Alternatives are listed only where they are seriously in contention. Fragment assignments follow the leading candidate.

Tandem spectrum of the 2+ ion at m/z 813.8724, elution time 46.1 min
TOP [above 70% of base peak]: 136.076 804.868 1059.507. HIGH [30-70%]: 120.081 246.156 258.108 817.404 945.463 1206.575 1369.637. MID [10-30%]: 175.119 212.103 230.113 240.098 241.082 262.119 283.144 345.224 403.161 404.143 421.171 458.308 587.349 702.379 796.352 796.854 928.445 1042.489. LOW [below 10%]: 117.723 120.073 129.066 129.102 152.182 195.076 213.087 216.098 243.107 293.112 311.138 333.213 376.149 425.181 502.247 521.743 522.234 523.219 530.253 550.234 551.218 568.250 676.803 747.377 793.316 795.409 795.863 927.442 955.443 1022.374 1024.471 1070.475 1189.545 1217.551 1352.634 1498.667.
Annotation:
175.119: y1
246.156: y2
345.224: y3
458.308: y4
587.349: y5
702.379: y6
817.404: y7
945.463: y8
1059.507: y9
530.253: y9^2+
1206.575: y10
1369.637: y11
1498.667: y12
258.108: b2
421.171: b3
928.445: y8-NH3
1042.489: y9-NH3
521.743: y9-NH3^2+
1189.545: y10-NH3
676.803: y11-NH3^2+
240.098: b2-H2O
241.082: b2-NH3
403.161: b3-H2O
404.143: b3-NH3
550.234: b4-H2O
551.218: b4-NH3
793.316: b6-NH3
230.113: a2
804.868: prec-H2O^2+
243.107: NQ internal
262.119: FN internal
283.144: YF-CO internal
293.112: EY internal
311.138: YF internal
425.181: YFN internal
120.081: F immonium
136.076: Y immonium
Likeliest peptide: QEYFNQDDELVAR (prob. 99%)
Modifications: none; Precursor error: -1.2 ppm; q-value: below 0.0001; Species: Paracoccus denitrificans; Measured neutral mass: 1625.730 Da

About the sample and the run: Origin (species): Paracoccus denitrificans SD1. Recorded for this sample: material: cells. Proteolysis: trypsin. Data were collected with HCD fragmentation on Orbitrap Exploris 480.